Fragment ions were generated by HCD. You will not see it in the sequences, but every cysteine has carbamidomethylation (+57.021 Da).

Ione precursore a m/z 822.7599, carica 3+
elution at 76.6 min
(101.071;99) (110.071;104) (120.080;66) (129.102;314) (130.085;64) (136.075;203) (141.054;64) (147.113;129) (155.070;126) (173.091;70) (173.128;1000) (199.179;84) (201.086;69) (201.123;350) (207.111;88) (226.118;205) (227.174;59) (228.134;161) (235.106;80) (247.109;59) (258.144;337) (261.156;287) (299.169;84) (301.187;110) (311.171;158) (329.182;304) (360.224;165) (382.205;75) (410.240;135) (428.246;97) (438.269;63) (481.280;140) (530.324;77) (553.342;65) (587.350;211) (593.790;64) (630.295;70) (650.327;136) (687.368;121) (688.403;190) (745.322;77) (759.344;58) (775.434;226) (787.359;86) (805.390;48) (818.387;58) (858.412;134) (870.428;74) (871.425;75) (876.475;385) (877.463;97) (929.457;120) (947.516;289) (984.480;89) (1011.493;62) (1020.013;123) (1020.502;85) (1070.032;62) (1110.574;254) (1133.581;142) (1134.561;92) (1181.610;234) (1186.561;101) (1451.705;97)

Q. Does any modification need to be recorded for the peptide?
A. No reportable modification.

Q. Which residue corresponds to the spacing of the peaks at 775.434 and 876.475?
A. The distance between the peaks is 101.041, which fits the residue mass of threonine (T), 101.048.

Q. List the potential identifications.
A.
1. TVGAVALDCKGNVAYATSTGGIVNK (99%)

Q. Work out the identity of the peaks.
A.
ion	m/z
y1-H2O+	129.10
y1-NH3+	130.09
Imm-Y	136.08
y1+	147.11
internal AT	173.09
a2+	173.13
b2+	201.12
internal AY-CO	207.11
internal VGA	228.13
internal AY	235.11
b3+	258.14
y2+	261.16
internal GAVA	299.17
a4+	301.19
b4-H2O+	311.17
b4+	329.18
y3+	360.22
b5-H2O+	410.24
b5+	428.25
b6-H2O+	481.28
y5+	530.32
y6+	587.35
b12++	593.79
y7+	688.40
y8+	775.43
y17++	870.43
y9+	876.48
y10+	947.52
y19++	984.48
y20-NH3++	1011.49
y20++	1020.01
y11+	1110.57
y23++	1133.58
y12+	1181.61

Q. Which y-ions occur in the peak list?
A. y1, y2, y3, y5, y6, y7, y8, y9, y10, y11, y12, y17, y19, y20 and y23.

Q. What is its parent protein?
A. Isoaspartyl peptidase/L-asparaginase (ASRGL1, Q7L266), residues 168 to 192.

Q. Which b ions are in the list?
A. b2, b3, b4, b5 and b12.

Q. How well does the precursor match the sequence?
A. Calculated m/z: 822.7601; error: -0.2 ppm.